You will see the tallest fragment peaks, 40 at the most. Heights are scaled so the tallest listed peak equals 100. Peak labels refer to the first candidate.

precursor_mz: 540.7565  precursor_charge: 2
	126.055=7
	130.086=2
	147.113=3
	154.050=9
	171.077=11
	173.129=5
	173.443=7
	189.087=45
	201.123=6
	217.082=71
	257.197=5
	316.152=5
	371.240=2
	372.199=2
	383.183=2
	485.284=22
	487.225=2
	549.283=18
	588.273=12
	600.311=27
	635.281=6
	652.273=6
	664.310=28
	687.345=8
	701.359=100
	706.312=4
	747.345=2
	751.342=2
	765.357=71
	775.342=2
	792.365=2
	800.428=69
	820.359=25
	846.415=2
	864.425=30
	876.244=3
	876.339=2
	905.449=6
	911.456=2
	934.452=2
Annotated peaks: 549.283 -> y4; 664.310 -> y5 +D; 765.357 -> y6 +T; 383.183 -> y6^2; 864.425 -> y7 +V; 217.082 -> b2 +SE; 316.152 -> b3 +V; 371.240 -> y3-64; 485.284 -> y4-64; 600.311 -> y5-64; 701.359 -> y6-64; 747.345 -> y6-18; 800.428 -> y7-64; 846.415 -> y7-18; 189.087 -> a2; 173.129 -> internal VT-28; 201.123 -> internal VT
Proposed peptide: SEVTDNM[Oxidation]RI (almost certain)
Modifications: oxidation on M7
Elemental formula: C42H73N13O18S
Precursor error: +6.2 ppm
Matched intensity: 79%
Backbone bonds with an ion: 4 of 8
Source protein: Retinaldehyde dehydrogenase 3 (ALDH1A3, P47895)
Neutral mass: 1079.498 Da
Stretches of unproven order: S1-E2, N6-I9

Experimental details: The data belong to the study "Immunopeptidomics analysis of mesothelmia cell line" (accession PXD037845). Sample from Homo sapiens. Sample preparation did not include digestion with a protease. Measurements were performed with Orbitrap Fusion as the instrument.